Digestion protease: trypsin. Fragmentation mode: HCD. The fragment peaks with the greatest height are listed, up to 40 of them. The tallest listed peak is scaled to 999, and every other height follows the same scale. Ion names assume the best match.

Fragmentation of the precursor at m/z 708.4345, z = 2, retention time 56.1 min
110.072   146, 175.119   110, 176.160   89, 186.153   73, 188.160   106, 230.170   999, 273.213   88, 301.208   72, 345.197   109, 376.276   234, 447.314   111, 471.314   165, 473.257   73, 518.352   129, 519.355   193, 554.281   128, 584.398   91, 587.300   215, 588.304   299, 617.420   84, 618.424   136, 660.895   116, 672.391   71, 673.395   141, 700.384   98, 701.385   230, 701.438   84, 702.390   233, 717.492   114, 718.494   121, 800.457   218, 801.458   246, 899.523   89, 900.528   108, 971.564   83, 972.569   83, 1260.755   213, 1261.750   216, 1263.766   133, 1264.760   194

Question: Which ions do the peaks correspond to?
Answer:
376.276 y1
447.314 y2
518.352 y3
617.420 y4
345.197 b1
473.257 b3
587.300 b4
700.384 b5
672.391 a5
230.170 whole tag

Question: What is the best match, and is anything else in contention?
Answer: (+229.16)-DGANIVVAAK(+229.16) (confidence 99%)

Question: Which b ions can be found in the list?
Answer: b1, b3, b4 and b5.

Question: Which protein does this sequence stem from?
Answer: Hydroxysteroid dehydrogenase-like protein 2 (Hsdl2, Q9VB10), residues 32 to 41.

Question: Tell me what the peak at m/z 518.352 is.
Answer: The identity of the m/z 518.352 peak is y3: the last 3 residues (AAK), charge 1+.

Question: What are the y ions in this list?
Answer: y1, y2, y3 and y4.